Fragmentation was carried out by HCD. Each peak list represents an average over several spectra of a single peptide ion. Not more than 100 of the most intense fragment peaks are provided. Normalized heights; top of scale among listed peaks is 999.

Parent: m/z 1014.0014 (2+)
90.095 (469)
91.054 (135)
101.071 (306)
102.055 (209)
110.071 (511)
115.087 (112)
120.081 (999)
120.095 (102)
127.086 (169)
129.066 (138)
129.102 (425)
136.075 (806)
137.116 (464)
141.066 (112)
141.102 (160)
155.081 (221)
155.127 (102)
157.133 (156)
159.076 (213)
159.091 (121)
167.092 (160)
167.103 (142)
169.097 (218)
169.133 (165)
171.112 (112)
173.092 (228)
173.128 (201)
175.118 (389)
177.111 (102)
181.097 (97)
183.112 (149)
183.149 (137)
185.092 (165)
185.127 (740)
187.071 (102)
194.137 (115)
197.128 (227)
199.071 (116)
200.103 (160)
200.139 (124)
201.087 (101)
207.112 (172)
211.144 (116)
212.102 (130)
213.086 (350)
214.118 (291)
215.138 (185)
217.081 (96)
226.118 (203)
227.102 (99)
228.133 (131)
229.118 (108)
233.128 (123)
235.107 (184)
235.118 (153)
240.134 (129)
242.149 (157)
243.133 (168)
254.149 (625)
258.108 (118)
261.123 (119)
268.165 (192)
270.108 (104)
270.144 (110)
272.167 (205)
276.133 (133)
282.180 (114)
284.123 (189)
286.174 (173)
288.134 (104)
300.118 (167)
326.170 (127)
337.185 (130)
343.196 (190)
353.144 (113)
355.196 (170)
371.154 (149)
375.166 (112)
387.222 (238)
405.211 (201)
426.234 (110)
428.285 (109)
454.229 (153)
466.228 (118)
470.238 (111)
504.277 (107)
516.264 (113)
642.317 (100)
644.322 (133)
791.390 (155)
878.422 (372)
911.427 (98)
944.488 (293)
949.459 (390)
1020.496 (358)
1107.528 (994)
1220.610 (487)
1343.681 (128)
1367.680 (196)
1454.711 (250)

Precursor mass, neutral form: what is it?
Neutral mass = 2 × (m/z − 1.00728) = 2025.988 Da.

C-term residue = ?
Arginine, symbol R.

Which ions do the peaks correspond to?
y1 +R[+10.0083]	185.13
y2 +T	286.17
y3 +T	387.22
y4 +E	516.26
y5 +Q	644.32
y6 +F	791.39
y7 +S	878.42
y8 +A	949.46
y9 +A	1020.50
y10 +S	1107.53
y11 +I	1220.61
y12 +F	1367.68
y13 +S	1454.71
b2 +AS	159.08
b4 +LA	343.20
y2-H2O	268.17
b2-H2O	141.07
b3-H2O	254.15
b5-H2O	426.23
imm. Q	101.07
imm. E	102.06
imm. F	120.08

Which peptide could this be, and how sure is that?
ASLATESFISAASFQETTR[+10.0083], probability 0.99